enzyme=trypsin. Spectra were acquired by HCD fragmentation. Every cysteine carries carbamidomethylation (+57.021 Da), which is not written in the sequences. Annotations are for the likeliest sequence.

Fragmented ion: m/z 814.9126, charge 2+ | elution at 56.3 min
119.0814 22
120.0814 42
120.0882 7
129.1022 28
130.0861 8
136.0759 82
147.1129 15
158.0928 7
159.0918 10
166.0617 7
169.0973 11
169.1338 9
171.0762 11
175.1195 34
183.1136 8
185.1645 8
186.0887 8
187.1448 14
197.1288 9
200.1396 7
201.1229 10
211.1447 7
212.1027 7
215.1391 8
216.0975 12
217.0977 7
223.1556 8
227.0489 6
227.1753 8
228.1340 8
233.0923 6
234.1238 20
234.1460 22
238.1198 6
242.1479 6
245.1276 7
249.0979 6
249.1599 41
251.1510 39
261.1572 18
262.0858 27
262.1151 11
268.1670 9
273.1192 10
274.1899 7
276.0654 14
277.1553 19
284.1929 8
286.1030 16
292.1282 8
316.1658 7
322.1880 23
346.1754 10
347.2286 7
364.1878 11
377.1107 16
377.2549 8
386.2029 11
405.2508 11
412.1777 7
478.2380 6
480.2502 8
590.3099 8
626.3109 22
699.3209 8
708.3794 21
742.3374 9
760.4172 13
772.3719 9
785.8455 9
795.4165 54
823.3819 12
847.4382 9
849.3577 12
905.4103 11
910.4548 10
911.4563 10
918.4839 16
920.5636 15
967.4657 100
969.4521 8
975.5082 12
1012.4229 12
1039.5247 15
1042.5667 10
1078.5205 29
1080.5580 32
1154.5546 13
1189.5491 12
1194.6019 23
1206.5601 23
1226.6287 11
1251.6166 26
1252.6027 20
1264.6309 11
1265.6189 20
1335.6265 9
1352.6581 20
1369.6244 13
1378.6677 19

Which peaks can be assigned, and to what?
y1 175.1195 | y2 274.1899 | y6 708.3794 | y7 795.4165 | y8 910.4548 | y9 967.4657 | y10 1080.5580 | y11 1194.6019 | y12 1265.6189 | y13 1352.6581 | b2 277.1553 | b3 364.1878 | y1-NH3 158.0928 | y13-NH3 1335.6265 | b3-H2O 346.1754 | a2 249.1599 | int(SAN) 273.1192 | int(SGF) 292.1282 | int(SANL) 386.2029 | imm F 120.0814 | imm Y 136.0759 | y8 iso1 911.4563

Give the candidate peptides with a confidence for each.
LYSANLGDSGFMVVR
ID confidence: 0.99
Further peaks fit a co-eluting peptide: NFYQCASGLWTQR (2+, m/z 815.88): y4 590.3099 | y6 760.4172 | y7 847.4382 | y8 918.4839